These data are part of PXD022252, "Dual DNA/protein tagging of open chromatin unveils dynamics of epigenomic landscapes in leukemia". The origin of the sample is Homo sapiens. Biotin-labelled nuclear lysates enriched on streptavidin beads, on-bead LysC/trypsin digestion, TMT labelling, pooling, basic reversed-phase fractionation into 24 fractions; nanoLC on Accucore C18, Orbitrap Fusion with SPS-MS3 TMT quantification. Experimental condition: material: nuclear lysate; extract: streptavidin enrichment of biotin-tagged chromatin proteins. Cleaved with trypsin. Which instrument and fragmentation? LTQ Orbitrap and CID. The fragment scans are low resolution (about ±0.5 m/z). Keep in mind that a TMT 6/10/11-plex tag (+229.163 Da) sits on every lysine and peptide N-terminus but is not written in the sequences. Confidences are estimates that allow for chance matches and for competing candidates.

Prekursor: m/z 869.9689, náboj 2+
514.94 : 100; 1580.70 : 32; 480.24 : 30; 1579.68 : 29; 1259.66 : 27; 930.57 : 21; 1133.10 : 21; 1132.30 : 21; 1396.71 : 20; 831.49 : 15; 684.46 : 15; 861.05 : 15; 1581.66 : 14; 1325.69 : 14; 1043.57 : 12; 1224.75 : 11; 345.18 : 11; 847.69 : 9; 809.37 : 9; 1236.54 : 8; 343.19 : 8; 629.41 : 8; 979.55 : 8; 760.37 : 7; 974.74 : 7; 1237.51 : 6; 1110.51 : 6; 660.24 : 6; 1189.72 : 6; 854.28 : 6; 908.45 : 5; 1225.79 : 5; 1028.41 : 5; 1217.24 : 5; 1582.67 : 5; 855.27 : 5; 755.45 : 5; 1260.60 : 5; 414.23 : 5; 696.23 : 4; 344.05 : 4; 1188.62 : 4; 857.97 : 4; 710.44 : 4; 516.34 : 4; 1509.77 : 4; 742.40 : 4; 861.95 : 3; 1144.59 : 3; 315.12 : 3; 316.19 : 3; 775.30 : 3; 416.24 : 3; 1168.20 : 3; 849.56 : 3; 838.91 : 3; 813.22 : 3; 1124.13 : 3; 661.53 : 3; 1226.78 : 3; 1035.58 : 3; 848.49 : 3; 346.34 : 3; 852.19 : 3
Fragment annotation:
- y4, 480.24
- y6 +TD, 696.23
- y7 +I, 809.37
- y8 +V, 908.45
- y9 +A, 979.55
- y10 +M, 1110.51
- y11 +N, 1224.75
- y12 +T, 1325.69
- y13 +A, 1396.71
- b1 +L, 343.19
- b2 +A, 414.23
- b4 +TN, 629.41
- b5 +M, 760.37
- b6 +A, 831.49
- b7 +V, 930.57
- b8 +I, 1043.57
- b9 +T, 1144.59
- b10 +D, 1259.66
- b5-18, 742.40
- p-18(2+), 861.05
- y11 13C, 1225.79
- b10 13C, 1260.60
Best hit: LATNMAVITDFSAR, 99%
Modifications: only the fixed ones; Formula: C73[13C]4H128N19[15N]O23S; Calculated mass: 1737.9286 Da; Precursor error: -3.1 ppm; Backbone bonds with an ion: 10 of 13; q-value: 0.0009; Source protein: Vacuolar protein sorting-associated protein 51 homolog (VPS51, Q9UID3); Position in protein: 139-152; Precursor neutral mass: 1737.923 Da